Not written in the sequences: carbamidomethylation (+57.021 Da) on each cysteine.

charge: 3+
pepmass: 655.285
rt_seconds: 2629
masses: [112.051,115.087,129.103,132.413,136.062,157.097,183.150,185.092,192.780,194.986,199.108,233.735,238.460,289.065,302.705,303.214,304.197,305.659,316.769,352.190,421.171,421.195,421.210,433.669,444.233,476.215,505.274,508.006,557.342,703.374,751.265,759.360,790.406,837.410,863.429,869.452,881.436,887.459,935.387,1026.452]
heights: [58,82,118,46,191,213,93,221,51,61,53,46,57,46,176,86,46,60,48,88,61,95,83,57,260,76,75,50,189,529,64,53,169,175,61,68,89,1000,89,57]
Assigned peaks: y1-H2O (129.103); PS-CO internal (157.097); PS internal (185.092); PT internal (199.108); y2 (303.214); y6++ (352.190); b8-H3PO4++ (433.669); y8++ (444.233); y4 (505.274); y6 (703.374); y7 (790.406); y8-H2O (869.452); y8 (887.459)
Sequence: TS[+79.9663]SKESS[+79.9663]PIPSPTSDRK (0.20) / TSS[+79.9663]KESS[+79.9663]PIPSPTSDRK (0.15) / T[+79.9663]SSKESS[+79.9663]PIPSPTSDRK (0.10) / TSSKES[+79.9663]S[+79.9663]PIPSPTSDRK (0.10)

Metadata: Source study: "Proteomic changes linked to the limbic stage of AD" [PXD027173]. Organism: Homo sapiens. Experimental condition: material: brain tissue, CA1 field of hippocampus; clinical group: Alzheimer's disease (Braak stage III-IV); extract: Fe(III)-IMAC phosphopeptide enrichment. Cleavage enzyme: trypsin. Fragment spectra were generated by HCD and measured on Q Exactive HF.